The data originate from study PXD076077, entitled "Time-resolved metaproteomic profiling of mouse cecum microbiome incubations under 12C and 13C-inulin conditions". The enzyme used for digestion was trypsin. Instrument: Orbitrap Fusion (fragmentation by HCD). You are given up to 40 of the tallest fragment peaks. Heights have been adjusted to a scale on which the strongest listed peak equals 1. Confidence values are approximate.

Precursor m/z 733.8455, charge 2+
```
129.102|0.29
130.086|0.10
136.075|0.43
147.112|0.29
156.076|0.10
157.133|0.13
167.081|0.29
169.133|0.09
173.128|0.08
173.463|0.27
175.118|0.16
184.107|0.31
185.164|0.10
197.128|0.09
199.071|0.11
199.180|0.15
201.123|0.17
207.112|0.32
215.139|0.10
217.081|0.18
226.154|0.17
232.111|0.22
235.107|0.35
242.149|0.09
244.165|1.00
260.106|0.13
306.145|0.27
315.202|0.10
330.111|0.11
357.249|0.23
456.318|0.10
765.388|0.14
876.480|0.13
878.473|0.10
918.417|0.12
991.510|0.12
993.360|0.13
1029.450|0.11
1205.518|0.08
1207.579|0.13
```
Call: QMSEDGTFDVLPK
Chance of being right: 99%
Molecular formula: C63H99N15O23S
Mass error: +0.4 ppm
Explained intensity: 46%
Bond coverage: 7 of 12
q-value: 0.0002
Stretches of unproven order: Q1-M2, S3-E4, G6-D9
Ions assigned:
ion	m/z
y(1)-H2O	129.102
y(1)-NH3	130.086
y(1)	147.112
y(2)-H2O	226.154
a(2)	232.111
y(2)	244.165
b(2)	260.106
int(GTF)	306.145
b(3)-NH3	330.111
y(3)	357.249
y(4)	456.318
y(8)	876.480
y(9)	991.510
b(9)-H2O	993.360
b(11)-H2O	1205.518
y(11)	1207.579